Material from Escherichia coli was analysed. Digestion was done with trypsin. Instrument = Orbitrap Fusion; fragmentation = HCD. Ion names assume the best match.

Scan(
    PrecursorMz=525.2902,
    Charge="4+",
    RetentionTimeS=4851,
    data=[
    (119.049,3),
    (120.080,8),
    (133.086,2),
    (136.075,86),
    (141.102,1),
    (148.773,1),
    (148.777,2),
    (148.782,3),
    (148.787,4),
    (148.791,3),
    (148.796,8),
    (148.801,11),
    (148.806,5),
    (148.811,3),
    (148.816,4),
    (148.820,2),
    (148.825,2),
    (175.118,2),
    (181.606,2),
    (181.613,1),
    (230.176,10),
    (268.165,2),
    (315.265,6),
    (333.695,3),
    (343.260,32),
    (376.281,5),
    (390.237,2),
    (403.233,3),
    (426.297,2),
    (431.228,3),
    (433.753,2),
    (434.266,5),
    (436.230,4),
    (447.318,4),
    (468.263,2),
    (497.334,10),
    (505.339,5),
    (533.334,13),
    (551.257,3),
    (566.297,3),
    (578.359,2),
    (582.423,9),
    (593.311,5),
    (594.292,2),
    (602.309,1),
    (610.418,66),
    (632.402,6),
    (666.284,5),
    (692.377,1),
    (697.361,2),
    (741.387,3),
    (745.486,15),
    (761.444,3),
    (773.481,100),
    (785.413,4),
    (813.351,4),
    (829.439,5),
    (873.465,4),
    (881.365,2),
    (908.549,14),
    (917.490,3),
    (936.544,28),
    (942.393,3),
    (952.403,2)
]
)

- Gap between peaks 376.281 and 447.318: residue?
  The two peaks differ by 71.037; this matches alanine (A), residue mass 71.037.

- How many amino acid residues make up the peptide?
  The peptide has 15 residues.

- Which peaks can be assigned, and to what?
  376.28 is y1 | 447.32 is y2 | 578.36 is y3 | 343.26 is b1 | 333.70 is b4++ | 390.24 is b5++ | 433.75 is b6++ | 602.31 is b9++ | 533.33 is b3-H2O | 761.44 is b5-H2O | 468.26 is b7-H2O++ | 593.31 is b9-H2O++ | 315.27 is a1 | 120.08 is imm F | 136.08 is imm Y

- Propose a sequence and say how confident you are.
  1) (+229.16)-IAHDISSYSFVAMAK(+229.16) - 0.99